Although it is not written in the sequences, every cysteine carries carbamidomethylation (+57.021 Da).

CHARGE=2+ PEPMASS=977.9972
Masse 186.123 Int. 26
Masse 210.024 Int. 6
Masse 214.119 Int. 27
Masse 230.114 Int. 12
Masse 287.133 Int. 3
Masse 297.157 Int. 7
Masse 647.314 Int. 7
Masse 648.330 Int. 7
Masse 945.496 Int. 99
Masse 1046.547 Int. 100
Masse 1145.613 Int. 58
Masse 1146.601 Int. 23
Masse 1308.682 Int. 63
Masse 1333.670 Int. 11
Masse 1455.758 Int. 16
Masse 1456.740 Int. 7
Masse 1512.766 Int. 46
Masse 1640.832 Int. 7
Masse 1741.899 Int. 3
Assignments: 648.330 -> y6 | 945.496 -> y9 +PSL | 1046.547 -> y10 +T | 1145.613 -> y11 +V | 1308.682 -> y12 +Y | 1455.758 -> y13 +F | 1512.766 -> y14 +G | 1640.832 -> y15 +Q | 214.119 -> b2 +NV | 647.314 -> b6 | 297.157 -> b3-H2O | 186.123 -> a2 | 230.114 -> int TQ | 287.133 -> int TQG
Ranked matches:
1. NVTQGFYVTPSLSGETVR (confident, 99%)
Modifications: none; Elemental formula: C86H135N23O29; Theoretical neutral mass: 1953.9796 Da; Precursor error: +0.1 ppm; Bond coverage: 9 of 17; Neutral mass: 1953.980 Da

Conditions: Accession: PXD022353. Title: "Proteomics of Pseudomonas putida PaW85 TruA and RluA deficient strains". The sample was prepared from Pseudomonas putida KT2440. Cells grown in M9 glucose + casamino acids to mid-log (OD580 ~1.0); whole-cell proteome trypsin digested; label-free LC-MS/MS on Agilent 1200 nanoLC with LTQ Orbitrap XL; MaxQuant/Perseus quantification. Experimental condition: strain: PaW85 (KT2440 isogenic); material: whole cells; genotype: truA deletion; medium: M9 glucose + casamino acids; time: mid-log phase. Digestion enzyme: trypsin. Run on LTQ Orbitrap XL.